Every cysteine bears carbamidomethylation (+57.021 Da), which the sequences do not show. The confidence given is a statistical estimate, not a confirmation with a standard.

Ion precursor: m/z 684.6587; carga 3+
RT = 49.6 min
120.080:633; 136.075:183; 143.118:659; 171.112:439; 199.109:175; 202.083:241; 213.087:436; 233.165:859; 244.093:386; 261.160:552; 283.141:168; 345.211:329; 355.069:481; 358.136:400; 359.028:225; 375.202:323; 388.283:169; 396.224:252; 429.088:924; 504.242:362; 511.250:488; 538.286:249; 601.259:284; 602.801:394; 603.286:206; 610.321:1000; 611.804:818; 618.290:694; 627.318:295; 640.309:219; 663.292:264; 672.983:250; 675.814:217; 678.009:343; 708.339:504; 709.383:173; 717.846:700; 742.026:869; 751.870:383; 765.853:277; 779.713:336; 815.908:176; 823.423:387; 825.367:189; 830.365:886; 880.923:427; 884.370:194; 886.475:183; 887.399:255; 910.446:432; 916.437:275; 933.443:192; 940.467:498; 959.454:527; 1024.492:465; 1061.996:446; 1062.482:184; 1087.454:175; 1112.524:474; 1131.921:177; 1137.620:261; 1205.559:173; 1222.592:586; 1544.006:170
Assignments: 199.109: y3(2+), 511.250: y4, 610.321: y5, 709.383: y6, 823.423: y7, 910.446: y8, 1024.492: y9, 1222.592: y11, 611.804: y11(2+), 717.846: y13(2+), 261.160: b2, 375.202: b3, 504.242: b4, 618.290: b5, 830.365: b7, 1205.559: y11-NH3, 602.801: y11-H2O(2+), 603.286: y11-NH3(2+), 765.853: y14-H2O(2+), 887.399: y16-H2O(2+), 601.259: b5-NH3, 233.165: a2, 202.083: internal NS, 213.087: internal PD, 244.093: internal NE, 358.136: internal NEN, 120.080: immonium F, 136.075: immonium Y
Possible peptides:
- FLNENPDPTNSNVVNYSK - 99%
PTMs: none
Mass error: -2.6 ppm
Intensity explained: 51%
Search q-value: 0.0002
Source protein: Pre-mRNA-splicing factor spp42 (spp42, O14187)
Species: Schizosaccharomyces pombe
Order taken from the database: F1-L2, P6-D7, P8-T9, Y16-K18

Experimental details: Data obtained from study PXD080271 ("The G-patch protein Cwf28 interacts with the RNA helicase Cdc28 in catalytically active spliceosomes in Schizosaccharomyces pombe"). Origin (species): Schizosaccharomyces pombe. Cleavage enzyme: trypsin. Mass spectrometer: LTQ Orbitrap Elite. Fragmentation method: HCD.